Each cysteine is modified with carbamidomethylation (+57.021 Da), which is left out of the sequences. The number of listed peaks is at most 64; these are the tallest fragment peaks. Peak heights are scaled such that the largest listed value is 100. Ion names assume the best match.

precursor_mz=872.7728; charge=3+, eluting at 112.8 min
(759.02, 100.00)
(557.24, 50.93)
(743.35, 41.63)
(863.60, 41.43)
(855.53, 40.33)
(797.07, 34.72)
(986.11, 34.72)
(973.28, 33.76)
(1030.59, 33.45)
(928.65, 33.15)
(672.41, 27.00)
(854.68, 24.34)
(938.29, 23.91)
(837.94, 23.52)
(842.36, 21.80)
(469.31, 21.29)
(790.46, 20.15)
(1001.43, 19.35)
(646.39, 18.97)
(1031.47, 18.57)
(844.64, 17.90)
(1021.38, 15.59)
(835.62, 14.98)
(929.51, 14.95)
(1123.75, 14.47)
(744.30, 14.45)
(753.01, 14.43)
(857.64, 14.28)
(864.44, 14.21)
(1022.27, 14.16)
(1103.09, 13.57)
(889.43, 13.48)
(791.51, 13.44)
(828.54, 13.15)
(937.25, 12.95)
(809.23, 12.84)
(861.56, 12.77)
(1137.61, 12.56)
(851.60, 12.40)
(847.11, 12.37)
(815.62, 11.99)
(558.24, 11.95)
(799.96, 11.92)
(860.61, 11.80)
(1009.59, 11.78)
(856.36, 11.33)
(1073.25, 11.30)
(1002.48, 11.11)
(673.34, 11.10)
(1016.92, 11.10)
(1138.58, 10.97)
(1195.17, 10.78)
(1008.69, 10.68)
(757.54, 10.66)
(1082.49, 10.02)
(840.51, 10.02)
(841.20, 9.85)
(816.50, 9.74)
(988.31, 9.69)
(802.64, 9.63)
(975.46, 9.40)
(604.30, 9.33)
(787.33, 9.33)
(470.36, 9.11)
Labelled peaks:
mz,ion
557.24,y5
842.36,y8 +VAD
986.11,y19++
1103.09,y21++ +YA
646.39,b6
973.28,b19++
672.41,y6 or y13++
743.35,y7 or b7
844.64,b16++ or b8
928.65,b18-H2O++ or y18-H2O++
558.24,y5 13C
Call: AINLYAPTSVENVDVTSVADPPSEK (highly likely)
Mods: none
Monoisotopic mass: 2615.2966 Da
Matched intensity: 26%
Cleavages seen: 5 of 24
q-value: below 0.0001
Protein: Echinoderm microtubule-associated protein-like 1 (CGI_10005339, K1PWP8)
Taxon: Magallana gigas
Order not shown by the fragments: A1-L4, Y5-A6, P7-S17, V18-A19, P21-K25

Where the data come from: The sample analysed here came from Magallana gigas. Experimental condition: material: gill mitochondria; extract: phosphoprotein-enriched mitochondrial proteins. The sample was digested using trypsin. The fragments were produced by CID. The fragment scans are low resolution (about ±0.5 m/z).